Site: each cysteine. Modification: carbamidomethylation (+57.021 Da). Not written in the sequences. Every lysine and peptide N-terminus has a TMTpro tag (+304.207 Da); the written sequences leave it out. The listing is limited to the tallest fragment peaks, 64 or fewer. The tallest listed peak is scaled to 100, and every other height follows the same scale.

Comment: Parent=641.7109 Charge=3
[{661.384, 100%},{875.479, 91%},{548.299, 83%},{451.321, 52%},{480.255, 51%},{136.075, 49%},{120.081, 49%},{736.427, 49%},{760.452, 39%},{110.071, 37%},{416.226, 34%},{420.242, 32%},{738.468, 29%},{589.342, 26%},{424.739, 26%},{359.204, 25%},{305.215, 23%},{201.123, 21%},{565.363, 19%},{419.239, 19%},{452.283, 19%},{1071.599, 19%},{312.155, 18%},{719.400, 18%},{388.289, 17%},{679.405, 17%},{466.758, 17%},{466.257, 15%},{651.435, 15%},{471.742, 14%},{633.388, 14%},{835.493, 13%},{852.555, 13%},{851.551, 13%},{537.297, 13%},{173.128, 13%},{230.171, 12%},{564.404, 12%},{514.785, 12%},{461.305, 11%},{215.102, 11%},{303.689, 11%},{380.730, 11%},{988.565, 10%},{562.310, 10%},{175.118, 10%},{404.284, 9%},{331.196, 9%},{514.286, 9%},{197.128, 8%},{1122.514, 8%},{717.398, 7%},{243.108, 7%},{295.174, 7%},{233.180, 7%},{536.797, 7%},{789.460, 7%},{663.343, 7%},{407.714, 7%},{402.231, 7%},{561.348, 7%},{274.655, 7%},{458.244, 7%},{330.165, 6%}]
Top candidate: FHQNQLLSSLK
Est. probability: 90%
Elemental formula: C75[13C]14H145N19[15N]4O23; Theoretical neutral mass: 1922.1235 Da; Share of listed intensity explained: 37%; Protein match: mRNA decay activator protein ZFP36L1 (ZFP36L1, Q07352); Species: Homo sapiens; Observed mass: 1922.111 Da; Order not shown by the fragments: none
Marked peaks: 110.071 Imm-H | 120.081 Imm-F | 295.174 b2^2+ | 305.215 tag ion | 359.204 b3^2+ | 407.714 b4-17^2+ | 416.226 b4^2+ | 451.321 y1 | 452.283 b1 | 471.742 b5-17^2+ | 480.255 b5^2+ | 536.797 b6^2+ | 561.348 a2 | 564.404 y2 | 589.342 b2 | 651.435 y3 | 717.398 b3 | 736.427 y10^2+ | 738.468 y4 | 851.551 y5 | 852.555 y5 iso1

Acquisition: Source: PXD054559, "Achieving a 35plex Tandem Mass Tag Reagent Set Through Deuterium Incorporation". Sampled organism(s): Homo sapiens. Recorded for this sample: material: cells. Digested with trypsin. Precursor fragmentation: HCD.